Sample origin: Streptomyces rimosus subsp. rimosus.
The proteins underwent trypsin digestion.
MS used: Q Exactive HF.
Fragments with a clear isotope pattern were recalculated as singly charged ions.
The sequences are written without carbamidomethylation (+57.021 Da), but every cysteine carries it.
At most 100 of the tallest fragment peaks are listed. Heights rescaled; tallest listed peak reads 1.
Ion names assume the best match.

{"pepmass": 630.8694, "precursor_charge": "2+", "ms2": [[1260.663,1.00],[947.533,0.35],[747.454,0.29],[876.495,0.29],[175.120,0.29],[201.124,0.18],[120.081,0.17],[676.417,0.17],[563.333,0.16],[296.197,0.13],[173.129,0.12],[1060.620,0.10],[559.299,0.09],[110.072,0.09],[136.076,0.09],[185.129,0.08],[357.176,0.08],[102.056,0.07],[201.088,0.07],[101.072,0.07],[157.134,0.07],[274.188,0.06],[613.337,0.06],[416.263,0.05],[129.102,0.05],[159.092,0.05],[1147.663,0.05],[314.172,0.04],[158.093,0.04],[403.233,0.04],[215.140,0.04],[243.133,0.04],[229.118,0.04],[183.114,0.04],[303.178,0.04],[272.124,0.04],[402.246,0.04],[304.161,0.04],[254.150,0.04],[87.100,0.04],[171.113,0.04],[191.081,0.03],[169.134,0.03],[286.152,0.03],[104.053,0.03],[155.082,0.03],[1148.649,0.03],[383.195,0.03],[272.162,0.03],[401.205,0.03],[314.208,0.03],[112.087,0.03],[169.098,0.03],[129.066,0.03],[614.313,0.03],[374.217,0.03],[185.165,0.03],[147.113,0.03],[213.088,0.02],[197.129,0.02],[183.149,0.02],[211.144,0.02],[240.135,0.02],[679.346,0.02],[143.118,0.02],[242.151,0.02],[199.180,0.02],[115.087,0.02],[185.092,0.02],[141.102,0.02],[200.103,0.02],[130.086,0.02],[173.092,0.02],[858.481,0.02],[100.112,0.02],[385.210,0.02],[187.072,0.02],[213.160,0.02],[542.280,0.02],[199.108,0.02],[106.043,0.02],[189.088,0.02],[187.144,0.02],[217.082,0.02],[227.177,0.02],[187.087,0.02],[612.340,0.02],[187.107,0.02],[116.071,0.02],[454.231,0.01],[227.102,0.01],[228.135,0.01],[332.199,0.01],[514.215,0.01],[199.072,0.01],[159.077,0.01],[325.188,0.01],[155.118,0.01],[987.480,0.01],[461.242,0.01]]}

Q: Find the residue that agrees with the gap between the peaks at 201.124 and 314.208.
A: A residue mass of 113.084, that of leucine or isoleucine (L/I), matches the observed gap of 113.084.

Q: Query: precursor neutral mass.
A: 1259.724 Da, found by subtracting 1.00728 from the m/z and multiplying the difference by 2.

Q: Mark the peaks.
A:
  175.12 y1 +R
  303.18 y2 +Q
  416.26 y3 +L
  563.33 y4 +F
  676.42 y5 +L
  747.45 y6 +A
  876.50 y7 +E
  947.53 y8 +A
  1060.62 y9 +L
  201.12 b2 +LS
  314.21 b3 +L
  158.09 y1-NH3
  286.15 y2-NH3
  858.48 y7-H2O
  183.11 b2-H2O
  296.20 b3-H2O
  173.13 a2
  157.13 int LA-CO
  173.09 int AE-CO
  185.13 int LA
  201.09 int AE
  242.15 int LQ
  254.15 int SLA-H2O
  272.12 int AEA
  272.16 int SLA
  314.17 int LAE
  332.20 int ALF
  385.21 int LAEA
  401.21 int SLAE
  461.24 int EALF
  101.07 imm(Q)
  102.06 imm(E)
  112.09 imm(R-NH3)
  120.08 imm(F)

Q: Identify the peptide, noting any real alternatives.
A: LSLAEALFLQR
P(correct): 0.99

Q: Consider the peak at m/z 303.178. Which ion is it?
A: The peak at m/z 303.178 is y2: the last 2 residues (QR), charge 1+.

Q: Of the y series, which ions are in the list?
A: y1, y2, y3, y4, y5, y6, y7, y8 and y9.

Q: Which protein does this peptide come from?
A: Succinyl-diaminopimelate desuccinylase (dapE5, A0ABY3ZD73), residues 437 to 447.

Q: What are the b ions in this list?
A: b2 and b3.